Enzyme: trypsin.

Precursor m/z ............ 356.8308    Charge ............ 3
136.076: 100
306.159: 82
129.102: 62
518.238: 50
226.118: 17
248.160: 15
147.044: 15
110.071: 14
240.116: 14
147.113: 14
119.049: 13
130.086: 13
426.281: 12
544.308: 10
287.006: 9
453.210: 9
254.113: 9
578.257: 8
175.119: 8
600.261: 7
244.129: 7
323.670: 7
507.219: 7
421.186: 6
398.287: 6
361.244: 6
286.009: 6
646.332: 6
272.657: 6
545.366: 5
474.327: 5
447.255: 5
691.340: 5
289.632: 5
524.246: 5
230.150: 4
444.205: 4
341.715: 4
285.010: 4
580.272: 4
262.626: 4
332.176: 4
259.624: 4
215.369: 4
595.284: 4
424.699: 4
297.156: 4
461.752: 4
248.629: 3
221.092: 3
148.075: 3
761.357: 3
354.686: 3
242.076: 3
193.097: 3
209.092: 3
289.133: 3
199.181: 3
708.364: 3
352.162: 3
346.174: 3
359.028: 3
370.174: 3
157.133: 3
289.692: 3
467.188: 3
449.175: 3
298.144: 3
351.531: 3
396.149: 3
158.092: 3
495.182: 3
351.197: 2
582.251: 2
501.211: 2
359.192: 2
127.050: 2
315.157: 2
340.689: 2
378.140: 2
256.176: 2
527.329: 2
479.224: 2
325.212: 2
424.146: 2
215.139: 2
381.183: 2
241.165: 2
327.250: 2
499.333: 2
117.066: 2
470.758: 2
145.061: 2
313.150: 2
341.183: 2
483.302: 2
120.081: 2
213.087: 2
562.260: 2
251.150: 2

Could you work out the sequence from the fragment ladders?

Precursor: m/z 356.8308; charge: 3+; neutral mass: 1067.471 Da.

y ions in order from the C-terminus, measured from water plus a proton (19.018):
y1 175.119: +156.101 = R
y2 306.159: +131.040 = M
y3 421.186: +115.027 = D
y4 518.238: +97.052 = P
y5 646.332: +128.094 = K
y6 761.357: +115.025 = D
What is left from the last y ion to MH+: 307.12 = a gap, not read here

Combined: {307.12}DKPDMR. These steps give only the mass of each gap.

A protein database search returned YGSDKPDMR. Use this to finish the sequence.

- YGS: calculated 307.117, observed 307.12
Total: 1067.471 Da calculated, 1067.471 Da from the precursor.

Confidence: near certain
Fragment annotation: 175.119 is y1, 306.159 is y2, 421.186 is y3, 518.238 is y4, 259.624 is y4^2, 646.332 is y5, 323.670 is y5^2, 761.357 is y6, 381.183 is y6^2, 424.699 is y7^2, 453.210 is y8^2, 221.092 is b2, 158.092 is y1-NH3, 289.133 is y2-NH3, 501.211 is y4-NH3, 315.157 is y5-NH3^2, 444.205 is y8-H2O^2, 193.097 is a2, 117.066 is int. GS-CO, 127.050 is int. GS-H2O, 145.061 is int. GS, 213.087 is int. PD, 244.129 is int. DK, 341.183 is int. DKP, 136.076 is imm. Y